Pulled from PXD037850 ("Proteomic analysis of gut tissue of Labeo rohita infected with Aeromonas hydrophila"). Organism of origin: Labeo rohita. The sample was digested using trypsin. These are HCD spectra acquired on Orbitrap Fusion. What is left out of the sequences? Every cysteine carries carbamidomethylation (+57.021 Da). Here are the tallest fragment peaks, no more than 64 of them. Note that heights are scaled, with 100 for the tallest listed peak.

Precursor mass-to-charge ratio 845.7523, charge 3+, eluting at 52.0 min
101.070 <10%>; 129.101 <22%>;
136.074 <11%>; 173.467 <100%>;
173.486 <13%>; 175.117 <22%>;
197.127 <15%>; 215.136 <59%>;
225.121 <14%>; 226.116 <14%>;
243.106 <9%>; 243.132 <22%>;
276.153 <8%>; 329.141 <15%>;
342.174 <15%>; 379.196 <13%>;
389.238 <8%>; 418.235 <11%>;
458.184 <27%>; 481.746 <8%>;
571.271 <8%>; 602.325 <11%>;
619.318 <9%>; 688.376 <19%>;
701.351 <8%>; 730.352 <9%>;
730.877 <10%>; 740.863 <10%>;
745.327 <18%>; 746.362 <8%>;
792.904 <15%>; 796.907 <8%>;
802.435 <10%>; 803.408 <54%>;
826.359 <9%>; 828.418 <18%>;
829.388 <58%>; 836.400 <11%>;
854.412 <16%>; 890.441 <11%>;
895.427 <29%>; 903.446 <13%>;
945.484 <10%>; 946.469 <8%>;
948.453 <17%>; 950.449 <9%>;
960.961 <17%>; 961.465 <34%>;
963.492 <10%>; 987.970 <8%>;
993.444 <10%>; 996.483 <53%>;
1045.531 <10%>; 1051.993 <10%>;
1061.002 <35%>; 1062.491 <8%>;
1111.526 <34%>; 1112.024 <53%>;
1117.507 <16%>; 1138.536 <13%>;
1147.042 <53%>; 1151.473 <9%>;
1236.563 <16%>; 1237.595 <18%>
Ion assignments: y1 at 175.117; y3 at 418.235; y7 at 895.427; y13++ at 796.907; y15++ at 903.446; y16++ at 960.961; y17++ at 996.483; y18++ at 1061.002; y19++ at 1111.526; y20++ at 1147.042; b2 at 243.132; b8 at 829.388; y8-NH3 at 993.444; y17-NH3++ at 987.970; y18-H2O++ at 1051.993; y20-NH3++ at 1138.536; b2-H2O at 225.121; a2 at 215.136; int. DVN at 329.141; immonium Q at 101.070; y16++ M+1 at 961.465; y19++ M+1 at 1112.024
Best candidate: EIATEADVNLAELRDPQHDKDR, probability 90%
Modifications: none
Formula: C105H171N33O40
Theoretical neutral mass: 2534.2361 Da
Intensity explained: 47%
Bond coverage: 11 of 21
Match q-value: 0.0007
Protein match: Cytochrome b-c1 complex subunit Rieske, mitochondrial (H4Q32_001334, A0ABQ8MKU4)
Location: 182-203
Protein's organism: Labeo rohita
Precursor neutral mass: 2534.235 Da
Residues the ladder does not order: E1-I2, L10-D15, P16-D19, K20-D21